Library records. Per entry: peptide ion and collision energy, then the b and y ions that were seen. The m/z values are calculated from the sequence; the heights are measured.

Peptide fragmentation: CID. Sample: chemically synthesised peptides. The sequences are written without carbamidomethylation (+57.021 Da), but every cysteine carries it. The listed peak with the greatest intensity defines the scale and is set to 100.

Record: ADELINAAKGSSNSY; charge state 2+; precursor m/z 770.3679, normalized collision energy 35
{269.113, 7.0} [y2+]|{316.114, 7.0} [b3+]|{371.672, 1.0} [y7++]|{383.156, 7.0} [y3+]
{407.190, 1.0} [y8++]|{429.198, 23.0} [b4+]|{442.709, 3.0} [y9++]|{470.188, 13.0} [y4+]
{499.731, 2.0} [y10++]|{535.777, 1.0} [b11++]|{542.282, 31.0} [b5+]|{556.273, 4.0} [y11++]
{557.220, 5.0} [y5+]|{579.293, 4.0} [b12++]|{612.815, 5.0} [y12++]|{614.242, 42.0} [y6+]
{636.315, 12.0} [b13++]|{656.325, 13.0} [b6+]|{677.336, 3.0} [y13++]|{679.831, 100.0} [b14++]
{727.362, 39.0} [b7+]|{734.849, 7.0} [y14++]|{742.337, 42.0} [y7+]|{798.399, 36.0} [b8+]
{813.374, 58.0} [y8+]|{884.411, 30.0} [y9+]|{926.494, 33.0} [b9+]|{983.516, 18.0} [b10+]
{998.454, 96.0} [y10+]|{1070.548, 58.0} [b11+]|{1111.538, 25.0} [y11+]|{1157.580, 18.0} [b12+]
{1224.622, 4.0} [y12+]|{1271.623, 18.0} [b13+]|{1353.664, 2.0} [y13+]|{1358.655, 2.0} [b14+]

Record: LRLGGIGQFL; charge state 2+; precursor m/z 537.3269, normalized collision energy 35
{270.192, 10.0} [b2+]|{279.170, 43.0} [y2+]|{383.277, 3.0} [b3+]|{398.245, 7.0} [b8++]
{407.229, 5.0} [y3+]|{440.298, 5.0} [b4+]|{464.250, 13.0} [y4+]|{471.780, 100.0} [b9++]
{480.785, 2.0} [y9++]|{497.319, 4.0} [b5+]|{577.334, 2.0} [y5+]|{610.404, 32.0} [b6+]
{634.356, 3.0} [y6+]|{667.425, 7.0} [b7+]|{691.377, 2.0} [y7+]|{795.484, 61.0} [b8+]
{804.461, 14.0} [y8+]|{942.552, 9.0} [b9+]

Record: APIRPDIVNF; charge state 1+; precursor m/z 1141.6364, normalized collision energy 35
{438.282, 13.0} [b4+]|{535.335, 1.0} [b5+]|{650.362, 100.0} [b6+]|{704.361, 6.0} [y6+]
{763.446, 20.0} [b7+]|{860.462, 10.0} [y7+]|{862.515, 9.0} [b8+]|{973.547, 5.0} [y8+]
{976.557, 35.0} [b9+]|{1070.599, 2.0} [y9+]

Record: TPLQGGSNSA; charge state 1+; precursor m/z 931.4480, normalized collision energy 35
{312.192, 15.0} [b3+]|{378.162, 5.0} [y4+]|{440.250, 67.0} [b4+]|{492.205, 14.0} [y6+]
{497.272, 12.0} [b5+]|{554.293, 5.0} [b6+]|{620.263, 48.0} [y7+]|{641.325, 28.0} [b7+]
{733.348, 72.0} [y8+]|{755.368, 100.0} [b8+]|{830.400, 45.0} [y9+]|{842.400, 99.0} [b9+]